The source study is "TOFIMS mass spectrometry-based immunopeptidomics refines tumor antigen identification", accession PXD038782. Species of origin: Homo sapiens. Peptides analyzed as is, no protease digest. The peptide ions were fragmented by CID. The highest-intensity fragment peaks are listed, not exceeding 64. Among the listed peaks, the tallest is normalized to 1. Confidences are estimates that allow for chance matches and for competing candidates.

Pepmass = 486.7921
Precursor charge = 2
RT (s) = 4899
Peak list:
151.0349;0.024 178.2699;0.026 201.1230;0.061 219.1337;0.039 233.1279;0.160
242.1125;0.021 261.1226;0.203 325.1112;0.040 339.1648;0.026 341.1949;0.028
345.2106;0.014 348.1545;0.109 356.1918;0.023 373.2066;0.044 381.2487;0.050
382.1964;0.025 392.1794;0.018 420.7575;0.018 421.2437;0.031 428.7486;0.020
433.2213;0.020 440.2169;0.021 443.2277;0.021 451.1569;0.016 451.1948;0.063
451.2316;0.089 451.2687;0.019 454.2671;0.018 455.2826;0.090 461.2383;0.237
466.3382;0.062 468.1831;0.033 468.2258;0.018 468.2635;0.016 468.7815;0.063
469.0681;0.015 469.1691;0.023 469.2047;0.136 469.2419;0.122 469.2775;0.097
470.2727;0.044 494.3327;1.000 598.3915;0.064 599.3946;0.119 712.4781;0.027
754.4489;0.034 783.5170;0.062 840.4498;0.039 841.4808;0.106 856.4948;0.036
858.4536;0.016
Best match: LPIGIPYSI (confidence 0.99)
PTMs: none
Formula: C48H77N9O12
Monoisotopic mass: 971.5692 Da
Cleavages seen: 5 of 8
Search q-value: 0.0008
Organism: Homo sapiens
Order taken from the database: L1-G4
Fragment assignments: 219.13: y2; 382.20: y3; 381.25: b4; 494.33: b5; 754.45: b7; 841.48: b8; 201.12: y2-H2O; 461.24: y4-H2O; 466.34: a5; 233.13: int. PY-CO; 261.12: int. PY; 348.15: int. PYS